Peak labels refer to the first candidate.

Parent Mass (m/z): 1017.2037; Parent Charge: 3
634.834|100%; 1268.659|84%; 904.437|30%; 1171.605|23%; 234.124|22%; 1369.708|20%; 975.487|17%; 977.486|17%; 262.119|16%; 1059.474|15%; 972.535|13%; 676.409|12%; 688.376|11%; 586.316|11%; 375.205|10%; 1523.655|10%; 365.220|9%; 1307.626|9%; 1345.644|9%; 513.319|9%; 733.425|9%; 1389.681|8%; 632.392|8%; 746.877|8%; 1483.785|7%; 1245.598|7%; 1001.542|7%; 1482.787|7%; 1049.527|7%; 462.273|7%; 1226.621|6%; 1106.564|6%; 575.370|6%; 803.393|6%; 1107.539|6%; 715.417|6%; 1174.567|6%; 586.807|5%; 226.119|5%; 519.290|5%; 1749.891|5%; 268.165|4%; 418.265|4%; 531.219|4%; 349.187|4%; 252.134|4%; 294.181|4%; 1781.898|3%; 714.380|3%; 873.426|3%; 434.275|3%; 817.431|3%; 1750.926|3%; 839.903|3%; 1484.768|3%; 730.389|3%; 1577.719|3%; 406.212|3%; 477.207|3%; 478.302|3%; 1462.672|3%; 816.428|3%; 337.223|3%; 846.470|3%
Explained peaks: 234.124 [a(2)]; 252.134 [int. GPP]; 262.119 [b(2)]; 268.165 [int. LGP]; 294.181 [int. PPV]; 349.187 [int. GPPP]; 365.220 [int. LGPP]; 462.273 [int. PPPGL]; 477.207 [b(5)]; 478.302 [int. PPGLL]; 531.219 [b(6)-NH3]; 586.316 [y(11)(2+)]; 634.834 [y(12)(2+)]; 688.376 [y(6)]; 803.393 [y(7)]; 904.437 [y(8)]; 972.535 [y(19)(2+)]; 975.487 [y(9)]; 1049.527 [b(11)]; 1106.564 [b(12)]; 1171.605 [y(11)]; 1268.659 [y(12)]; 1369.708 [y(13)]; 1482.787 [y(14)]; 1483.785 [y(14) M+1]
Plausible peptides:
* NFSGAASTSLLGPPPGLLTPPVATDLSQNAR (fairly high)
Elemental formula: C134H217N37O44
Bond coverage: 12 of 30
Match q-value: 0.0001
Protein: Cell cycle and apoptosis regulator protein 2 (Ccar2, Q8VDP4)
Neutral mass: 3048.589 Da

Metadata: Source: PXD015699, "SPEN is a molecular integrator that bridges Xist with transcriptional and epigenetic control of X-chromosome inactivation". Organism: Mus musculus. The digesting enzyme was trypsin. Acquisition details: instrument Q Exactive HF-X, fragmentation HCD.